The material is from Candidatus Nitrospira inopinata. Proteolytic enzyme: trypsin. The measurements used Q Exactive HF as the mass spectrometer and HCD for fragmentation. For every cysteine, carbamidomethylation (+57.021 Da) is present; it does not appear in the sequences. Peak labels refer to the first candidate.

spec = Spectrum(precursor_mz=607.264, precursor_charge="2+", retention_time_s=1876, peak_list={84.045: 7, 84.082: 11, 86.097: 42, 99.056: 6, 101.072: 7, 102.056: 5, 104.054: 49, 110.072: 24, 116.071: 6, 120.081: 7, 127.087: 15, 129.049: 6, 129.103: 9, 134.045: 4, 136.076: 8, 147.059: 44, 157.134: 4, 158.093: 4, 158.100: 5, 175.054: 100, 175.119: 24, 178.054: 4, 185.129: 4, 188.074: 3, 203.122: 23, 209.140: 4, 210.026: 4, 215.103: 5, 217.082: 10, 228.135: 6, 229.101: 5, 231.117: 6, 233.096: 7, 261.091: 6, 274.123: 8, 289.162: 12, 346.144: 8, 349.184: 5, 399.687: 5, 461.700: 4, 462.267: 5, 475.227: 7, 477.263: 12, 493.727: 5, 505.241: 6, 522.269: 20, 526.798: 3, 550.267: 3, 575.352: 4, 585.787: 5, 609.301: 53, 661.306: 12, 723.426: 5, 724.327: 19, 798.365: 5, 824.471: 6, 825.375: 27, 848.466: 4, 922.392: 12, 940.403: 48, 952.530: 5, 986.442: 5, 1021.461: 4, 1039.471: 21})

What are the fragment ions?
| m/z | ion |
|---|---|
| 175.12 | y1 +R |
| 522.27 | y4 +PSY |
| 609.30 | y5 +S |
| 724.33 | y6 +D |
| 825.38 | y7 +T |
| 940.40 | y8 +D |
| 1039.47 | y9 +V |
| 175.05 | b1 +[Carbamyl]-M |
| 274.12 | b2 +V |
| 158.09 | y1-NH3 |
| 505.24 | y4-NH3 |
| 922.39 | y8-H2O |
| 461.70 | y8-H2O^2+ |
| 1021.46 | y9-H2O |
| 147.06 | a1 |
| 215.10 | internal VD |
| 217.08 | internal DT |
| 104.05 | imm. M |
| 136.08 | imm. Y |

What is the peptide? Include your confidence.
  [Carbamyl]-MVDTDSPSYR (probable)

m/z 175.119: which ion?
The signal at m/z 175.119 is annotated y1: the last residue (R), charge 1+.

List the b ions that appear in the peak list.
b1 and b2.

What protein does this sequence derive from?
Pyrophosphate--fructose 6-phosphate 1-phosphotransferase (pfkA, A0A0S4KQS3), residues 365 to 374.

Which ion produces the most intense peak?
The peak at m/z 175.054 is assigned to b1, which represents the first residue (M), charge 1+.